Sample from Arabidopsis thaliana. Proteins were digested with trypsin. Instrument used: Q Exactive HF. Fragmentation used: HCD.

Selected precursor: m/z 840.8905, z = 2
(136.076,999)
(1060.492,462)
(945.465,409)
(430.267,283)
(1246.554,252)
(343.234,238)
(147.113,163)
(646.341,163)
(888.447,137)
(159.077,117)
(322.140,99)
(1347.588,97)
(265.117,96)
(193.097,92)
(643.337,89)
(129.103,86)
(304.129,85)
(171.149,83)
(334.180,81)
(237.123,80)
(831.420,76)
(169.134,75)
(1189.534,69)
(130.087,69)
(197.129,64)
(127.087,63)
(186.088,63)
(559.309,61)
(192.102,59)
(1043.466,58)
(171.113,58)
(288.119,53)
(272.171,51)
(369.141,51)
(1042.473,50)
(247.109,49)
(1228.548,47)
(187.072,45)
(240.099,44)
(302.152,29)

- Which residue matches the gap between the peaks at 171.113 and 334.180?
  Observed 163.067, residue mass 163.063, matched to tyrosine (Y).

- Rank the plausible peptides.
  LGYTGEN(+0.98)GGGQSESPVK (firm)

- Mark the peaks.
  129.10  y1-H2O
130.09  y1-NH3
136.08  imm Y
147.11  y1
159.08  internal-TG
169.13  internal-PV-CO
171.11  b2
186.09  internal-GQ
187.07  internal-GE
197.13  internal-PV
237.12  internal-YT-CO
247.11  internal-YT-H2O
265.12  internal-YT
288.12  internal-TGE
304.13  internal-GYT-H2O
322.14  internal-GYT
334.18  b3
343.23  y3
430.27  y4
559.31  y5
646.34  y6
831.42  y8
888.45  y9
945.47  y10
1042.47  y11-H2O
1043.47  y11-NH3
1060.49  y11
1189.53  y12
1228.55  y13-H2O
1246.55  y13